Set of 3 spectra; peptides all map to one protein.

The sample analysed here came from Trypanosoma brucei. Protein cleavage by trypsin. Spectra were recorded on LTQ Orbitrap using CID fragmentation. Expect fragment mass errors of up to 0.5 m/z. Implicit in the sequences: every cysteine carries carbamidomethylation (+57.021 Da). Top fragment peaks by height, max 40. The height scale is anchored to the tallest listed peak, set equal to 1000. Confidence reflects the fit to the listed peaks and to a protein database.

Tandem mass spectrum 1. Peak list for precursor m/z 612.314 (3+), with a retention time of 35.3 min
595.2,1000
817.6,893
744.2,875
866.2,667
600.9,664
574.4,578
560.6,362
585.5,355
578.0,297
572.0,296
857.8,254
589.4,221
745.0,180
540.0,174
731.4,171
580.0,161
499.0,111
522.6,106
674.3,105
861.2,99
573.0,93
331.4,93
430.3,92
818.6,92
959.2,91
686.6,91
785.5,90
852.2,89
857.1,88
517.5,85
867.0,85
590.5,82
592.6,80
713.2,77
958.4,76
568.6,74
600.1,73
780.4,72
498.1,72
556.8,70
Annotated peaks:
y3	331.4
y8++	430.3
y5	517.5
y10++	522.6
y16+++	574.4
b6-NH3	674.3
y13++ or b13-H2O++	686.6
y7	731.4
y14++	744.2
y15++	817.6
y16-H2O++	852.2
y16++	861.2
b9-H2O	958.4
Peptide call: NSM[Oxidation]DNITALKDVADALK 99%

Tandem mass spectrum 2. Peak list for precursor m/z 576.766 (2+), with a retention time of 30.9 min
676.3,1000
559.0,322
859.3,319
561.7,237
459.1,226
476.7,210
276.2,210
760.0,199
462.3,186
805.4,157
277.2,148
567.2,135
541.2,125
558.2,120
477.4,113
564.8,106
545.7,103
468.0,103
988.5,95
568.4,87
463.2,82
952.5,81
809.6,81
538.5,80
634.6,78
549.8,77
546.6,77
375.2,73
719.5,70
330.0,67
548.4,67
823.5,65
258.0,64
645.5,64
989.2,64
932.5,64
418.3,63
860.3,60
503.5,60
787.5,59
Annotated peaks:
y2-H2O	258.0
y2	276.2
y3	375.2
b4-H2O	459.1
y7-H2O++	468.0
y7++	476.7
y5	676.3
y6-H2O	787.5
y6	805.4
b7-H2O	859.3
b7-H2O 13C	860.3
y7	952.5
b8-H2O	988.5
Peptide call: EAFEDWVEK 99%

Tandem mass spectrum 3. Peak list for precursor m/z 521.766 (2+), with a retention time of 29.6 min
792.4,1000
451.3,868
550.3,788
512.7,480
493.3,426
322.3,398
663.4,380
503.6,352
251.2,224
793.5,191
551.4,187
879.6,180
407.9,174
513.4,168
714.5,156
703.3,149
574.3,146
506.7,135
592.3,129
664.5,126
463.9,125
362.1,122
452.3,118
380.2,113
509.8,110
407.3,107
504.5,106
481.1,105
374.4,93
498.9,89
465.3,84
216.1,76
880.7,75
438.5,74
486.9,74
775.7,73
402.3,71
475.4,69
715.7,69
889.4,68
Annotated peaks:
b2	251.2
y2	322.3
b3-H2O	362.1
b3	380.2
y3	451.3
y3 13C	452.3
a4	465.3
b4-H2O	475.4
b4	493.3
precursor-H2O++	512.7
y4	550.3
y4 13C	551.4
b5-H2O	574.3
b5	592.3
y5	663.4
y5 13C	664.5
b6-H2O	703.3
y6	792.4
y6 13C	793.5
y7	879.6
y7 13C	880.7
Peptide call: YSELVEFR 99%

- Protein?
  PX domain-containing protein (Tb07.26A24.860, Q57X66).

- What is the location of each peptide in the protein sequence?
  YSELVEFR (140-147), EAFEDWVEK (217-225), NSMDNITALKDVADALK (359-375).

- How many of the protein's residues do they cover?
  6% of the protein: 34 of 528 residues.